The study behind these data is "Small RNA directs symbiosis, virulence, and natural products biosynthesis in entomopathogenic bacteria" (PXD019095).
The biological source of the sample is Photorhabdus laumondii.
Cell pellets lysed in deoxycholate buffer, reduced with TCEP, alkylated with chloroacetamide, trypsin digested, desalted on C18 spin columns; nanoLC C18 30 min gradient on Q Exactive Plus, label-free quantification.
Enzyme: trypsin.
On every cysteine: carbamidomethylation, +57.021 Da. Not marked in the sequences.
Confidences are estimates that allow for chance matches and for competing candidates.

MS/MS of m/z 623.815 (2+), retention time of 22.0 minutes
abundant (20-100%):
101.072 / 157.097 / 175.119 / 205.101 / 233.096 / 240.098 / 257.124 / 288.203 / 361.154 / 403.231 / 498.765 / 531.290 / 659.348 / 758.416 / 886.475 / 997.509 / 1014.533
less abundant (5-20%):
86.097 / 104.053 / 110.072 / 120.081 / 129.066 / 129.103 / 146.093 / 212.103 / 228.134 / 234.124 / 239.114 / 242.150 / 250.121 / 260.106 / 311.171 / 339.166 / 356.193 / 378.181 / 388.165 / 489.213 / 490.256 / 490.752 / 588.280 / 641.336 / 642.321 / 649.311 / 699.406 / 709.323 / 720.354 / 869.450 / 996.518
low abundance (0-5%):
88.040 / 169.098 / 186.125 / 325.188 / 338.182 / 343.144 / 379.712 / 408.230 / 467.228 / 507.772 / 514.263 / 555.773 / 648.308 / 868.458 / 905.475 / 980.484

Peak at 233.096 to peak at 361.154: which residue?
Spacing 128.058 -> glutamine (Q), residue mass 128.059.

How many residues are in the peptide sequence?
Its length is 10 residues.

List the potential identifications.
TMQQVQQDLR [very high, 99%]

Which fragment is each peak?
205.101 -> a2, 288.203 -> y2, 659.348 -> y5, 758.416 -> y6, 886.475 -> y7, 101.072 -> immonium Q, 1014.533 -> y8, 498.765 -> y8-H2O^2+, 531.290 -> y4, 233.096 -> b2, 997.509 -> y8-NH3, 257.124 -> int. QQ, 175.119 -> y1, 361.154 -> b3, 403.231 -> y3, 869.450 -> y7-NH3, 642.321 -> y5-NH3, 489.213 -> b4, 104.053 -> immonium M, 260.106 -> int. MQ, 86.097 -> immonium L/I, 228.134 -> int. QV, 356.193 -> int. QQV, 641.336 -> y5-H2O, 996.518 -> y8-H2O, 388.165 -> int. MQQ, 588.280 -> b5, 507.772 -> y8^2+, 868.458 -> y7-H2O, 514.263 -> y4-NH3, 379.712 -> y6^2+, 88.040 -> immonium D, 343.144 -> b3-H2O

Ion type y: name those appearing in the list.
y1, y2, y3, y4, y5, y6, y7 and y8.

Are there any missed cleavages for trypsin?
No, none.

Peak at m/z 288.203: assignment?
m/z 288.203 is assigned as y2, that is, the last 2 residues (LR), charge 1+.

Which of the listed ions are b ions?
b2, b3, b4 and b5.